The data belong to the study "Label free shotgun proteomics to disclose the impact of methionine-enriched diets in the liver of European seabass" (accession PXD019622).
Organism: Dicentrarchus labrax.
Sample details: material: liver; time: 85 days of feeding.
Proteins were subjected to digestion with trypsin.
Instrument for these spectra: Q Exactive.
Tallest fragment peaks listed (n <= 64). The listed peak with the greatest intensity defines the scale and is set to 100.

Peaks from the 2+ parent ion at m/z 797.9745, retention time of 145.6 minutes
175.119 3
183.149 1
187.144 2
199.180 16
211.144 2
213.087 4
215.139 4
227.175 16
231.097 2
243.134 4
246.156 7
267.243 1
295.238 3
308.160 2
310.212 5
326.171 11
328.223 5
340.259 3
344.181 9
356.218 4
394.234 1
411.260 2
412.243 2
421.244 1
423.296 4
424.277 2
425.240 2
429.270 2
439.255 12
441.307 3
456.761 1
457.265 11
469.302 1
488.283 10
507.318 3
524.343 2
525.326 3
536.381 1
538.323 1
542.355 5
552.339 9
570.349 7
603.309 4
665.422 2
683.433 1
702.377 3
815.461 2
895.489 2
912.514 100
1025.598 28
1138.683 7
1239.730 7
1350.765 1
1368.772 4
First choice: LLETLLPLVDLEAR - 0.99
Elemental formula: C73H127N17O22
Calculated monoisotopic mass: 1593.9342 Da
Explained intensity: 92%
Backbone bonds with an ion: 11 of 13
Measured neutral mass: 1593.934 Da
Order taken from the database: L11-E12
Peak labels: 175.119: y1, 183.149: int(LP-CO), 187.144: int(TL-CO), 199.180: a2, 211.144: int(LP), 213.087: int(ET-H2O), 215.139: int(TL), 227.175: b2, 231.097: int(ET), 243.134: int(LE), 246.156: y2, 310.212: int(PLV), 326.171: int(LET-H2O), 328.223: a3, 344.181: int(LET), 356.218: b3, 423.296: int(LPLV), 425.240: int(PLVD), 429.270: a4, 439.255: b4-H2O, 456.761: y8 2+, 457.265: b4, 488.283: y4, 538.323: int(PLVDL), 542.355: a5, 552.339: b5-H2O, 570.349: b5, 603.309: y5, 665.422: b6-H2O, 683.433: b6, 702.377: y6, 815.461: y7, 895.489: y8-NH3, 912.514: y8, 1025.598: y9, 1138.683: y10, 1239.730: y11, 1350.765: y12-H2O, 1368.772: y12